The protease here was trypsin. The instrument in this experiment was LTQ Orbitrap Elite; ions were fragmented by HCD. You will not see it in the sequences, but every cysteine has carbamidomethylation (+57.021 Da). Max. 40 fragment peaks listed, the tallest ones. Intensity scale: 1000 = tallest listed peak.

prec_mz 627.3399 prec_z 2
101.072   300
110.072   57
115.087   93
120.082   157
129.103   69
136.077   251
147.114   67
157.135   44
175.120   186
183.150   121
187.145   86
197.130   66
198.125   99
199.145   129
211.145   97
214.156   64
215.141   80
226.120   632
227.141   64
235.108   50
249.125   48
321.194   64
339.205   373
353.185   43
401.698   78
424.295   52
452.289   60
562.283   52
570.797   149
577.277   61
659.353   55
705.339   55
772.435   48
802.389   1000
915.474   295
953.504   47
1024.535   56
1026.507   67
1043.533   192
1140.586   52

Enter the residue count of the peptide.
Number of residues: 10.

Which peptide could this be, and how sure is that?
LPQLPQSWER - confident, 99%

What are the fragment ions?
175.120 = y1+, 577.277 = y4+, 705.339 = y5+, 802.389 = y6+, 401.698 = y6++, 915.474 = y7+, 1043.533 = y8+, 1140.586 = y9+, 570.797 = y9++, 211.145 = b2+, 339.205 = b3+, 452.289 = b4+, 1026.507 = y8-NH3+, 562.283 = y9-NH3++, 321.194 = b3-H2O+, 183.150 = a2+, 424.295 = a4+, 198.125 = internal PQ-CO, 226.120 = internal PQ, 101.072 = Q immonium

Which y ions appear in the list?
y1, y4, y5, y6, y7, y8 and y9.

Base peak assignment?
The ion at m/z 802.389 is y6+, corresponding to the last 6 residues (PQSWER), charge 1+.